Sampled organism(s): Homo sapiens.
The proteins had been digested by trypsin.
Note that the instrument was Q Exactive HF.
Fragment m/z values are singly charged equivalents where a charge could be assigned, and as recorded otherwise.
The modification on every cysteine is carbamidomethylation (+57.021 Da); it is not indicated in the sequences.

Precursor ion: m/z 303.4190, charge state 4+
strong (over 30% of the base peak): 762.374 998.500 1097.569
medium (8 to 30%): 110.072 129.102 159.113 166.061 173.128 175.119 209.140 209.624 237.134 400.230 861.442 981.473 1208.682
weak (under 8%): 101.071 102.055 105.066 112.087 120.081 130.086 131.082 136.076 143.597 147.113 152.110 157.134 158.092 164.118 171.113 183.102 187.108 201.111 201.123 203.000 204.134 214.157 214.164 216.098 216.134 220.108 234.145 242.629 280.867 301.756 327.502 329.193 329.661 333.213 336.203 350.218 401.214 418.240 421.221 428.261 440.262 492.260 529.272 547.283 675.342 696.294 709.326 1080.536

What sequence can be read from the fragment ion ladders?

Precursor: m/z 303.4190; charge: 4+; neutral mass: 1209.647 Da.

Reading from the C-terminal end, the y series starts at water plus a proton (19.018):
y1 175.119: +156.101 = R
y3 418.240: +243.121 = a mass that would fit D + K, or R + S
y4 547.283: +129.043 = E
y5 675.342: +128.059 = Q
y6 762.374: +87.032 = S
y7 861.442: +99.068 = V
y8 998.500: +137.058 = H
y9 1097.569: +99.069 = V
Taking the last y ion from MH+ leaves 113.09 = L/I

These steps get as far as LVHVSQE[243.121]R, leaving the gaps open. Mass does not tell L from I, so L stands for either.

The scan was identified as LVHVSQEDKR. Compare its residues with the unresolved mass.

- DK: calculated 243.122, observed 243.121
Its calculated mass is 1209.647 Da, and the precursor gives 1209.647.

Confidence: 99%
Annotation:
- 998.50: y8+
- 762.37: y6+
- 1097.57: y9+
- 861.44: y7+
- 237.13: int(VH)
- 110.07: immonium H
- 175.12: y1+
- 159.11: int(VS-CO)
- 209.14: int(VH-CO)
- 209.62: y3++
- 981.47: y8-NH3+
- 400.23: y3-H2O+
- 547.28: y4+
- 187.11: int(VS)
- 418.24: y3+
- 329.66: y5-NH3++
- 143.60: y2-NH3++
- 350.22: b3+
- 529.27: y4-H2O+
- 336.20: int(VHV)
- 102.06: immonium E
- 152.11: y2++
- 401.21: y3-NH3+
- 183.10: y4+++
- 1080.54: y9-NH3+
- 675.34: y5+
- 201.11: y3-NH3++
- 101.07: immonium Q
- 216.10: int(SQ)
- 158.09: y1-NH3+
- 112.09: immonium R-NH3